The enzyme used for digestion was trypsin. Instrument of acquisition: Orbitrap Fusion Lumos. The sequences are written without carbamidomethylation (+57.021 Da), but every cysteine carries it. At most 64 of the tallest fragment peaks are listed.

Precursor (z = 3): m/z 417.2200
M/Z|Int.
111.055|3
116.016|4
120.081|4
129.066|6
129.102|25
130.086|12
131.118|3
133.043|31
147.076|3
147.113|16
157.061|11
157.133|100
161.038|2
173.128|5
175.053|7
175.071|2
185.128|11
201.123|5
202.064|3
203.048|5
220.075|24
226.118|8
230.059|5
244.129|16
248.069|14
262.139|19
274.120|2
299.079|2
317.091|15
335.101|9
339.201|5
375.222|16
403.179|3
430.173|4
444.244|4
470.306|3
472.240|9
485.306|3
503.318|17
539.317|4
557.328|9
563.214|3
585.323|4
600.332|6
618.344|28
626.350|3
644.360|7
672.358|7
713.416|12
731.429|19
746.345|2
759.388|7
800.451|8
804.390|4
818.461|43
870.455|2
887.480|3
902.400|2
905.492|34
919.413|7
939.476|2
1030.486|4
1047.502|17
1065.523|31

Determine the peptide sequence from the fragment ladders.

At charge 3+, a precursor m/z of 417.2200 gives a neutral mass of 1248.638 Da.

y series | from C-terminus | start H2O + H+ (19.018):
y1 147.113: +128.095 = K
y2 262.139: +115.026 = D
y3 375.222: +113.083 = L/I
y4 503.318: +128.096 = K
y5 618.344: +115.026 = D
y6 731.429: +113.085 = L/I
y7 818.461: +87.032 = S
y8 905.492: +87.031 = S
y9 1065.523: +160.031 = C(+57.02)
Last y -> MH+ (whole peptide): 184.12 = possibly A + L/I (order not shown)

These singly charged ions give only part of the sequence: <184.12>CSSLDKLDK. Each L may be isoleucine.

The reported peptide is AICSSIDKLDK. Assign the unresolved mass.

AI weighs 184.121, for the gap of 184.12.
Its calculated mass is 1248.638 Da, and the precursor gives 1248.638.

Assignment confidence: very strong
Peak assignments: y1-18 = 129.102, y1-17 = 130.086, imm C(cam) = 133.043, SS-28 internal = 147.076, y1 = 147.113, SS-18 internal = 157.061, a2 = 157.133, SI-28 internal = 173.128, SS internal = 175.071, b2 = 185.128, SI internal = 201.123, CS-28 internal = 220.075, CS-18 internal = 230.059, y2-18 = 244.129, CS internal = 248.069, y2 = 262.139, IC internal = 274.120, CSS-18 internal = 317.091, CSS internal = 335.101, y3 = 375.222, SSID internal = 403.179, y8-18^2+ = 444.244, DKLD internal = 472.240, y4-18 = 485.306, y4 = 503.318, y5-18 = 600.332, y5 = 618.344, y6-18 = 713.416, y6 = 731.429, y7-18 = 800.451, y7 = 818.461, y8-18 = 887.480, y8 = 905.492, y9-18 = 1047.502, y9 = 1065.523